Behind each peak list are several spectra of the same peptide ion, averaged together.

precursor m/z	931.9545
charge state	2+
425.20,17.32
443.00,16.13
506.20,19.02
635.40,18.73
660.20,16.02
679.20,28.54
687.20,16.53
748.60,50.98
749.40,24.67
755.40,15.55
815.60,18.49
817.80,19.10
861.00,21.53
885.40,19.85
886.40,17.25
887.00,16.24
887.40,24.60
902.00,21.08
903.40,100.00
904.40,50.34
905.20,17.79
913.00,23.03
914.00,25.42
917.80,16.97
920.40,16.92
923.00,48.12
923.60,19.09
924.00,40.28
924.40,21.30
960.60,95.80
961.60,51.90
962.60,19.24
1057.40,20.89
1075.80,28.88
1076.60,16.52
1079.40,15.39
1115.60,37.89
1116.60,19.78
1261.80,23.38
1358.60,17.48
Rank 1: [+42.0106]-TSNEEGKDPDIELFVK - strong, 90%
Modifications: acetylation on the N-terminus
Calculated mass: 1861.8945 Da
Cleavages seen: 6 of 15
Stretches of unproven order: T1-G6, P9-D10, L13-K16
Peak annotations: {"903.40": "b8", "960.60": "y8", "961.60": "y8 iso1", "748.60": "y6", "904.40": "b8 iso1", "923.00": "prec-H2O 2+", "1115.60": "b10", "1075.80": "y9", "749.40": "y6 iso1", "885.40": "b8-H2O", "1116.60": "b10 iso1", "506.20": "y4", "635.40": "y5", "660.20": "b6"}

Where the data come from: The sample material stems from Danio rerio. Ions fragmented via CID. Fragment m/z values are accurate only to about 0.5.